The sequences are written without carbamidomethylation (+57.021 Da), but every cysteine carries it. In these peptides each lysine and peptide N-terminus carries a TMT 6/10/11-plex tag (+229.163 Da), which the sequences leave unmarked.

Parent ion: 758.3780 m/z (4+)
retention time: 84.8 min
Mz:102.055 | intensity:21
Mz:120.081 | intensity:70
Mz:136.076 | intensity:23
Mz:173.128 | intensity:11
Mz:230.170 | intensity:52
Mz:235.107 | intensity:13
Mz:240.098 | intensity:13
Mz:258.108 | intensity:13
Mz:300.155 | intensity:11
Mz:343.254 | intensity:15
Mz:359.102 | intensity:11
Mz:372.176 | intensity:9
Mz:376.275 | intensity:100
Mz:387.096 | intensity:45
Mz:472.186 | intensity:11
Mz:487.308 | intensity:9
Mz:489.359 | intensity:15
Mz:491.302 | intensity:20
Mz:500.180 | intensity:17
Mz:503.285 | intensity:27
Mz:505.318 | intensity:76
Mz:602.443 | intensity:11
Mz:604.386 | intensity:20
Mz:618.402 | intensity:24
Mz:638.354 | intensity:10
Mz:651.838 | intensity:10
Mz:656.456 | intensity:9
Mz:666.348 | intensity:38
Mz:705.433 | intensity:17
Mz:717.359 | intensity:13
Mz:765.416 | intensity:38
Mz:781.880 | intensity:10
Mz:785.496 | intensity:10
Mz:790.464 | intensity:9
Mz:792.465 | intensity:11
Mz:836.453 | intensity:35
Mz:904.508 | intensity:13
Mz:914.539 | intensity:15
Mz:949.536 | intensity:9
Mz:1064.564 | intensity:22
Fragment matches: none
Potential peptides: no peptide assigned

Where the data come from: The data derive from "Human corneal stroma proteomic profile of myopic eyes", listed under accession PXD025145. Origin (species): Homo sapiens. The protease here was trypsin. Instrument and fragmentation method: Q Exactive, HCD.